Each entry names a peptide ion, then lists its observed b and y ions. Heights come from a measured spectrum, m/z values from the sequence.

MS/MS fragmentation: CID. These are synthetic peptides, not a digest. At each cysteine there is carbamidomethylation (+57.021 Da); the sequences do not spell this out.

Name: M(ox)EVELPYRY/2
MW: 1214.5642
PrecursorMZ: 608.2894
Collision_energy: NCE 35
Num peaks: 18
182.081 10 y1
277.085 20 b2
338.182 7 y2
356.195 2 y5++
376.154 37 b3
420.716 1 y6++
501.246 9 y3
505.196 22 b4
517.752 36 b8++
598.298 100 y4
618.280 13 b5
711.382 27 y5
715.333 1 b6
840.425 50 y6
878.396 3 b7
939.493 23 y7
1034.498 6 b8
1068.536 1 y8

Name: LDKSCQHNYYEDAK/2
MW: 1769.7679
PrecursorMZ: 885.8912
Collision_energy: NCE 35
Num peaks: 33
333.177 6 y3
357.213 2 b3
444.245 5 b4
462.219 4 y4
492.222 1 b8++
520.228 1 y8++
573.753 1 b9++
584.257 1 y9++
604.276 2 b5
625.283 12 y5
655.285 3 b10++
664.272 2 y10++
707.788 16 y11++
719.806 3 b11++
732.334 6 b6
771.836 100 y12++
777.320 32 b12++
788.346 12 y6
812.838 24 b13++
829.349 7 y13++
869.393 15 b7
902.389 13 y7
983.436 8 b8
1039.448 19 y8
1146.500 11 b9
1167.506 5 y9
1309.563 8 b10
1327.537 9 y10
1414.569 11 y11
1438.606 9 b11
1542.664 1 y12
1553.633 26 b12
1624.670 2 b13

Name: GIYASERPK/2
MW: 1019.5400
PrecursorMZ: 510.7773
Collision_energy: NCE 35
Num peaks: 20
147.113 1 y1
171.113 5 b2
244.166 5 y2
308.674 1 y5++
334.176 22 b3
344.193 3 y6++
389.198 1 b7++
400.267 19 y3
405.213 9 b4
425.725 100 y7++
437.725 1 b8++
482.267 4 y8++
492.245 10 b5
529.309 22 y4
616.341 64 y5
621.288 3 b6
687.378 47 y6
777.389 15 b7
850.442 36 y7
874.442 1 b8

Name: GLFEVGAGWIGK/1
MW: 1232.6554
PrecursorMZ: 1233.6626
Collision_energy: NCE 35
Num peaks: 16
447.224 3 b4
503.298 17 y4
546.292 5 b5
560.319 49 y5
603.314 2 b6
631.356 29 y6
674.351 15 b7
688.378 100 y7
731.372 18 b8
787.446 89 y8
916.489 23 y9
917.452 74 b9
1030.536 82 b10
1063.557 28 y10
1087.557 23 b11
1176.641 4 y11

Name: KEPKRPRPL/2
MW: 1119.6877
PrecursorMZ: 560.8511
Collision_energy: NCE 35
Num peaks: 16
229.155 3 y2
258.145 3 b2
355.198 1 b3
368.727 1 b6++
383.756 1 y6++
432.282 100 y7++
446.777 12 b7++
482.309 13 y4
496.804 7 y8++
638.410 5 y5
639.394 5 b5
736.446 1 b6
766.505 5 y6
863.557 6 y7
892.548 1 b7
992.600 3 y8

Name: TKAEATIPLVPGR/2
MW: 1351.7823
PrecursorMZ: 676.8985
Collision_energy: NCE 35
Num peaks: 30
230.150 4 b2
232.140 1 y2
301.187 2 b3
319.703 1 y6++
329.193 24 y3
358.203 1 b7++
376.245 1 y7++
428.262 5 y4
430.230 4 b4
462.287 1 y9++
463.271 1 b9++
501.267 7 b5
512.805 1 b10++
541.346 1 y5
561.332 2 b11++
562.327 1 y11++
602.314 8 b6
626.375 3 y12++
638.398 100 y6
715.398 50 b7
751.482 13 y7
812.451 1 b8
852.530 20 y8
923.567 14 y9
925.535 2 b9
1024.604 27 b10
1052.610 9 y10
1121.656 1 b11
1123.647 22 y11
1178.678 1 b12

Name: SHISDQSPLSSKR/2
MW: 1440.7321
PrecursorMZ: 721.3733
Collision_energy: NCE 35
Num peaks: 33
225.098 29 b2
303.214 3 y2
338.182 40 b3
344.211 1 y6++
378.170 1 b7++
387.727 1 y7++
390.246 6 y3
425.214 8 b4
451.756 1 y8++
477.278 11 y4
483.238 1 b9++
509.270 2 y9++
526.754 1 b10++
540.241 39 b5
552.786 3 y10++
570.270 1 b11++
590.362 1 y5
609.328 41 y11++
634.318 1 b12++
668.300 17 b6
677.857 18 y12++
687.415 43 y6
755.332 17 b7
774.447 29 y7
852.385 1 b8
902.505 65 y8
965.469 8 b9
1017.532 24 y9
1052.501 5 b10
1104.564 100 y10
1139.533 2 b11
1217.648 52 y11
1267.628 12 b12